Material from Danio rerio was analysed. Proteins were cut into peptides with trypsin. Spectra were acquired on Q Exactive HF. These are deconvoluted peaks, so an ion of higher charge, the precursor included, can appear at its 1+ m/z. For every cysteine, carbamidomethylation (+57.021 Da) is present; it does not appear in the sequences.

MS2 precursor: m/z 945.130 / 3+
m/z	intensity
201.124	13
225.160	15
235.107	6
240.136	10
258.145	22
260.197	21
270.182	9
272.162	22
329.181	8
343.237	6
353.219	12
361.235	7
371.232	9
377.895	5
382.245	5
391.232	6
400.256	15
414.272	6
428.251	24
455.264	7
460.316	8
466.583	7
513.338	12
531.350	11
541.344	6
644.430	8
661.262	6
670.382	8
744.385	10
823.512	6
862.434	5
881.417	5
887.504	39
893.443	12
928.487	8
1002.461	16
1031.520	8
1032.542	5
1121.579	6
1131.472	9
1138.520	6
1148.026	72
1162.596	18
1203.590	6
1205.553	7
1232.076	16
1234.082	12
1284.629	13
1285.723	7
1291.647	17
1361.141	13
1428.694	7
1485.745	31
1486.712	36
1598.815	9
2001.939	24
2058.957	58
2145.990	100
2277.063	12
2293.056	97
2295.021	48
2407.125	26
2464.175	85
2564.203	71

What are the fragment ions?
[(260.197, "y2 +LK"), (460.316, "y4 +SI"), (531.350, "y5 +A"), (644.430, "y6 +L"), (1162.596, "y10"), (1291.647, "y11 +E"), (1428.694, "y12 +H"), (1485.745, "y13 +G"), (1598.815, "y14 +I"), (2001.939, "y18"), (2058.957, "y19 +G"), (2145.990, "y20 +S"), (2293.056, "y21 +F"), (1203.590, "y22++ +L"), (1232.076, "y23++ +G"), (2564.203, "y24 +T"), (270.182, "b3 +IGV"), (371.232, "b4 +T"), (428.251, "b5 +G"), (541.344, "b6 +L"), (513.338, "y5-H2O"), (1138.520, "y21-NH3++"), (353.219, "b4-H2O"), (670.382, "b7-H2O"), (343.237, "a4"), (400.256, "a5"), (201.124, "int(VT)"), (235.107, "int(FS)"), (240.136, "int(GVT-H2O)"), (258.145, "int(GVT)"), (272.162, "int(TGL)")]

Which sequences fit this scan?
1) IGVTGLFSGGCGEIGHEMEEELASILK	99%

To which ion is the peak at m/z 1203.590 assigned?
The peak at m/z 1203.590 comes from y22++, that is, the last 22 residues (LFSGGCGEIGHEMEEELASILK), charge 2+.

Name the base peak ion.
m/z 2145.990 is due to y20, that is, the last 20 residues (SGGCGEIGHEMEEELASILK), charge 1+.